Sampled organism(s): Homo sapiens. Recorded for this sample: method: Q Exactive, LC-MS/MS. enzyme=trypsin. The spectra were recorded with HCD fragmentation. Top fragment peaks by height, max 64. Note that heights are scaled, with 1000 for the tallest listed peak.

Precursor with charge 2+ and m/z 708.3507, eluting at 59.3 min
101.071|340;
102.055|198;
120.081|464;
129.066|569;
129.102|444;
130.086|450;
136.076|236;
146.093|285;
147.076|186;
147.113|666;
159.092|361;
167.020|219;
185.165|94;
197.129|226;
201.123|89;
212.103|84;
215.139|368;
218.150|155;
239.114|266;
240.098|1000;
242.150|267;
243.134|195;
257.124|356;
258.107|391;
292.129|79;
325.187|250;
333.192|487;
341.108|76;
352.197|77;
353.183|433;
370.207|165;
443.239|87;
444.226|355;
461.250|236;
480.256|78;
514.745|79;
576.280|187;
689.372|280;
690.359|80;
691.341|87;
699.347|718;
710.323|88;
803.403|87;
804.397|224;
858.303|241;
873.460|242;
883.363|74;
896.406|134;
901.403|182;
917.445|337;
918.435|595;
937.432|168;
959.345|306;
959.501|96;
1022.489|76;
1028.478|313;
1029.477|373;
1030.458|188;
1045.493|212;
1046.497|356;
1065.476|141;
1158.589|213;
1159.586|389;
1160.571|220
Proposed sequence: QQIQNDLN[+0.9840]QWK (almost certain)
Theoretical neutral mass: 1414.6841 Da
Precursor error: +1.9 ppm
Matched intensity: 60%
Source protein: Desmoplakin (DSP, P15924)
Protein positions: 1858-1868
Precursor neutral mass: 1414.687 Da
Ion assignments: 101.071 a1 | 129.102 y1-18 | 130.086 y1-17 | 147.113 y1 | 159.092 imm(W) | 239.114 b2-18 | 240.098 b2-17 | 242.150 int QI | 257.124 b2 | 333.192 y2 | 352.197 b3-18 | 353.183 b3-17 | 370.207 b3 | 443.239 y3-18 | 444.226 y3-17 | 461.250 y3 | 480.256 b4-18 | 514.745 y8-18^2 | 576.280 y4 | 689.372 y5 | 699.347 parent-18^2 | 710.323 b6-17 | 804.397 y6 | 901.403 y7-17 | 918.435 y7 | 937.432 b8-18 | 1028.478 y8-18 | 1029.477 y8-17 | 1046.497 y8 | 1065.476 b9-18 | 1159.586 y9